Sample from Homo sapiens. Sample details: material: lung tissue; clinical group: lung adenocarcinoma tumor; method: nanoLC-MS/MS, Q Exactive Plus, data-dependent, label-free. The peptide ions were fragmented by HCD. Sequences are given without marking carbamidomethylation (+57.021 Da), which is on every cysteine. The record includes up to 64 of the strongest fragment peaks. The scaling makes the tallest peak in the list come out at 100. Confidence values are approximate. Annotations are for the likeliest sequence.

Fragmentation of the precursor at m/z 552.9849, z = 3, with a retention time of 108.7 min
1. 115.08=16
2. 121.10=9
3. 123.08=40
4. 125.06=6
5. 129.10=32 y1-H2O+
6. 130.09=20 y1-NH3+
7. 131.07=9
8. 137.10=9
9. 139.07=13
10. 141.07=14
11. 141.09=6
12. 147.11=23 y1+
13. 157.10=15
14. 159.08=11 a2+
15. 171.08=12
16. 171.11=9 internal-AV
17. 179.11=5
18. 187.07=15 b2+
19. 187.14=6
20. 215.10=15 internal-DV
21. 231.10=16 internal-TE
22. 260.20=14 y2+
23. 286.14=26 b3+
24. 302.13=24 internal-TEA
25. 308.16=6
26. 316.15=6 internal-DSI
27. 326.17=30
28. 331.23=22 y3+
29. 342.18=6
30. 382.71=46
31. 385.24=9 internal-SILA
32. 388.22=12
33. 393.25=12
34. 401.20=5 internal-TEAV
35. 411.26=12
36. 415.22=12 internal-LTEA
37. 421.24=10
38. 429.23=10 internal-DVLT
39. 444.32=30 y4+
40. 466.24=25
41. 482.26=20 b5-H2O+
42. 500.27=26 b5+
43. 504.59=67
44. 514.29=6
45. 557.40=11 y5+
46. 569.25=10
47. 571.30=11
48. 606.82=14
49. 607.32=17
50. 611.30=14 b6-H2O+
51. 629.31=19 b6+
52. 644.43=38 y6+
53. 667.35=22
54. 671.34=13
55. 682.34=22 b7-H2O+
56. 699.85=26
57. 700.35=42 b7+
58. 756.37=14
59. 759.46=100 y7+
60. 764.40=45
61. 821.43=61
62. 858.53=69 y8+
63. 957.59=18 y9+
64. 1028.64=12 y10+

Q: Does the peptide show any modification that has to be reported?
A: None to report.

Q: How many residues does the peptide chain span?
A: Residue count: 16.

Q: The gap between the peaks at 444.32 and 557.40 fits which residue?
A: Gap 113.08: leucine or isoleucine (L/I), residue mass 113.08.

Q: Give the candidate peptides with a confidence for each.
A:
1. ADVLTEAVVDSILAIK, probability 99%

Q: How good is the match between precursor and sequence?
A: The mass error is -1.0 ppm, as the calculated m/z is 552.9855.

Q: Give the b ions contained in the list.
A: b2, b3, b5, b6 and b7.

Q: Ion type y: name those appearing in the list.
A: y1, y2, y3, y4, y5, y6, y7, y8, y9 and y10.

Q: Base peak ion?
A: m/z 759.46 = y7+; the last 7 residues (DSILAIK), charge 1+.